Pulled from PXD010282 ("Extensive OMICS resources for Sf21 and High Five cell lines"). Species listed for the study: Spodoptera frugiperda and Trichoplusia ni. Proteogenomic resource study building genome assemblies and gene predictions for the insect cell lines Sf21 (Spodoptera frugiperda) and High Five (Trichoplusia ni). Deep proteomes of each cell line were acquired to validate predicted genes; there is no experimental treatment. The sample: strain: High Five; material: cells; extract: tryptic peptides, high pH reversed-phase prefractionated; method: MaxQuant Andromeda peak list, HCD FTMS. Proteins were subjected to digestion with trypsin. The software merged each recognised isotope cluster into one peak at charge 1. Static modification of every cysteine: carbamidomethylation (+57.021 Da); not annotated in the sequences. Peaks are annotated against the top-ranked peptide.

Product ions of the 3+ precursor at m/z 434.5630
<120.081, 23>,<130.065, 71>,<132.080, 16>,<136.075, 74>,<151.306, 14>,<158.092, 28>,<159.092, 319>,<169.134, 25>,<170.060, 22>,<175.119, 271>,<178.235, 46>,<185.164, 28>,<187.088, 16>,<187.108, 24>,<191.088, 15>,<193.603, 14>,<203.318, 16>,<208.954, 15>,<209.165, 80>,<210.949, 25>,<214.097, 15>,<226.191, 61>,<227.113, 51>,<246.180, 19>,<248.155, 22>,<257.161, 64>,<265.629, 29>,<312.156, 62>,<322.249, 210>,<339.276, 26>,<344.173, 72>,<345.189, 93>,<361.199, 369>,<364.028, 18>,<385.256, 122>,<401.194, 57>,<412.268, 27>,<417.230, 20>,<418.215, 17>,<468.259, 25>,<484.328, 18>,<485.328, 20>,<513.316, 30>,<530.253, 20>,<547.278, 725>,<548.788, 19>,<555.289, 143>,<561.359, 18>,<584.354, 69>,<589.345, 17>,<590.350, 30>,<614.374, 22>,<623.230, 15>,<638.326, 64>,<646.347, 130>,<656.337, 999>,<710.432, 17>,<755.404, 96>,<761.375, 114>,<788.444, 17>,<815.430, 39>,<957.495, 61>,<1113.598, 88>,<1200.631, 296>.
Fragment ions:
mz,ion
158.092,y(1)-NH3
159.092,imm W
175.119,y(1)
265.629,y(3)-NH3^2+
312.156,internal-PVD
344.173,y(2)-NH3
345.189,b(3)
361.199,y(2)
468.259,internal-RPVD
530.253,y(3)-NH3
547.278,y(3)
548.788,y(8)-NH3^2+
638.326,b(6)-H2O
646.347,y(4)
656.337,b(6)
755.404,b(7)
761.375,y(5)
957.495,y(7)
1113.598,y(8)
1200.631,y(9)
Shortlist:
  TSRPVDVWWR	high, 99%
Calculated mass: 1300.6677 Da | Cleavages seen: 8 of 9 | Source protein: von Hippel-Lindau disease tumor suppressor-like (LOC113494439, A0A7E5VK39) | Residues: 37-46 | Organism: Trichoplusia ni | Residues the ladder does not order: P4-V5